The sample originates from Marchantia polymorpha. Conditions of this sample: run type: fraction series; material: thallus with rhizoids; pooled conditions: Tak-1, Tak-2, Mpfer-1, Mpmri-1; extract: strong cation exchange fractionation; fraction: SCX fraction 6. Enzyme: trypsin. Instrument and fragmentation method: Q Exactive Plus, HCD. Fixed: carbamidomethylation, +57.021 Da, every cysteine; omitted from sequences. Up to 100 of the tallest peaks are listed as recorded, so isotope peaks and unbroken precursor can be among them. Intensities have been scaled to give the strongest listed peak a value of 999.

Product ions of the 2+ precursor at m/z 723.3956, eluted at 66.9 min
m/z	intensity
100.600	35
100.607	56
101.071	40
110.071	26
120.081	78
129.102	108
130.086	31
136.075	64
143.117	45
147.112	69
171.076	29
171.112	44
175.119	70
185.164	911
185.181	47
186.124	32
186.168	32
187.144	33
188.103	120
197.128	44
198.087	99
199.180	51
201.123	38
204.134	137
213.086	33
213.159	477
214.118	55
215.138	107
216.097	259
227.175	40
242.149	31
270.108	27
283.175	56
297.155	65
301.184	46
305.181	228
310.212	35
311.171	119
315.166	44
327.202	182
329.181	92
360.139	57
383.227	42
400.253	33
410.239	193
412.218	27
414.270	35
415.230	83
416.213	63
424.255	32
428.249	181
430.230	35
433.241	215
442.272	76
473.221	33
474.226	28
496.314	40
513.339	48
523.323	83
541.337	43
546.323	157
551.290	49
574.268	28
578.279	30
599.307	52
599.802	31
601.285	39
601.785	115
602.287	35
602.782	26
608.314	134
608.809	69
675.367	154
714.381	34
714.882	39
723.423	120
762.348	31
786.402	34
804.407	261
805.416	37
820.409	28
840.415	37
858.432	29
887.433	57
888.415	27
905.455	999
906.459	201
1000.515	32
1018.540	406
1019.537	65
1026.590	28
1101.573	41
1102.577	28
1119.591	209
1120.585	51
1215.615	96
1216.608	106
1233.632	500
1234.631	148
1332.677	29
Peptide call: LVNTLTEEIQTGK
Chance of being right: 0.99
Monoisotopic mass: 1444.7773 Da
Cleavages seen: 11 of 12
From protein: GrpE protein homolog (AXG93_2772s1130, A0A176WGI7)
Position in protein: 135-147
Order taken from the database: L1-V2
Matched peaks:
imm(Q): 101.07
y1-H2O: 129.10
y1-NH3: 130.09
y1: 147.11
a2: 185.16
y2-H2O: 186.12
a2 13C: 186.17
internal TL-CO: 187.14
internal NT-CO: 188.10
internal TL-H2O: 197.13
internal NT-H2O: 198.09
y2: 204.13
b2: 213.16
internal VN: 214.12
internal TL: 215.14
internal NT: 216.10
internal IQ: 242.15
internal VNT-H2O: 297.16
y3: 305.18
internal VNT: 315.17
b3: 327.20
y6-H2O++: 329.18
internal TEE: 360.14
a4: 400.25
b4-H2O: 410.24
y4-H2O: 415.23
y4-NH3: 416.21
b4: 428.25
internal NTLT: 430.23
y4: 433.24
internal LTEE: 473.22
a5: 513.34
b5-H2O: 523.32
b5: 541.34
y5: 546.32
y10-H2O++: 551.29
y11-H2O++: 608.31
y6: 675.37
precursor-NH3++: 714.88
y7-H2O: 786.40
y7: 804.41
y7 13C: 805.42
y8: 905.46
y8 13C: 906.46
y9: 1018.54
y9 13C: 1019.54
y10-H2O: 1101.57
y10-H2O 13C: 1102.58
y10: 1119.59
y10 13C: 1120.59
y11-H2O: 1215.62
y11-NH3: 1216.61
y11: 1233.63
y11 13C: 1234.63